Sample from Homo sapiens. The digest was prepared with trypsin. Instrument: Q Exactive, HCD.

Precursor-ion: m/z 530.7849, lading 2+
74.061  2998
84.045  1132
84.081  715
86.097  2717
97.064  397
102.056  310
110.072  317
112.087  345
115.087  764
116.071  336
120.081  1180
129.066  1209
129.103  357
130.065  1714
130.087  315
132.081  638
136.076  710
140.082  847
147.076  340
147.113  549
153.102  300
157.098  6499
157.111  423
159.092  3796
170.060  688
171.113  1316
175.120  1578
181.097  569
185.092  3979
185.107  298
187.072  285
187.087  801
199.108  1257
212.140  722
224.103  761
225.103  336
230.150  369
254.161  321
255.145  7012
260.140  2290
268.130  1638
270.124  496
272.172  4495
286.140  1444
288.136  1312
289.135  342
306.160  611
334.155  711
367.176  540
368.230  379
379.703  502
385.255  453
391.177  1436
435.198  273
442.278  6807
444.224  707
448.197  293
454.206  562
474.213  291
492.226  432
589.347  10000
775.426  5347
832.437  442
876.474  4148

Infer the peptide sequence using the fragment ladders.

The precursor is at m/z 530.7849, its charge is 2+, and its neutral mass is 1059.555 Da.

We read the y series from the C-terminus, starting from water plus a proton (19.018):
y1 175.120: +156.102 = R
y2 272.172: +97.052 = P
y3 385.255: +113.083 = L/I
y4 442.278: +57.023 = G
y5 589.347: +147.069 = F
y6 775.426: +186.079 = W
y7 876.474: +101.048 = T
Intact peptide (MH+) less the final y ion: 184.09 = a gap consistent with P + S

b-ion series, N-terminus onward, starting at 1.007 (a proton):
b2 185.092: +184.085 = a gap consistent with P + S
b3 286.140: +101.048 = T

That gives [184.085]TWFGLPR; these steps do not settle the rest. L stands for leucine or isoleucine, which have the same mass.

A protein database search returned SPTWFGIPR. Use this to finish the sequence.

The gap of 184.085 is SP, calculated 184.085.
Whole peptide: calculated 1059.550 Da, measured 1059.555.

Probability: 99%
Fragment annotation:
imm. T 74.061
imm. L/I 86.097
imm. R-NH3 112.087
imm. F 120.081
a2 157.098
imm. W 159.092
int. GI 171.113
y1 175.120
int. PT-H2O 181.097
b2 185.092
int. PT 199.108
y2-H2O 254.161
y2-NH3 255.145
int. TW-CO 260.140
b3-H2O 268.130
int. TW-H2O 270.124
y2 272.172
b3 286.140
int. TW 288.136
int. WF-CO 306.160
int. WF 334.155
y3-NH3 368.230
y6-NH3 2+ 379.703
y3 385.255
int. WFG 391.177
y4 442.278
b4-H2O 454.206
int. TWFG 492.226
y5 589.347
y6 775.426
y7 876.474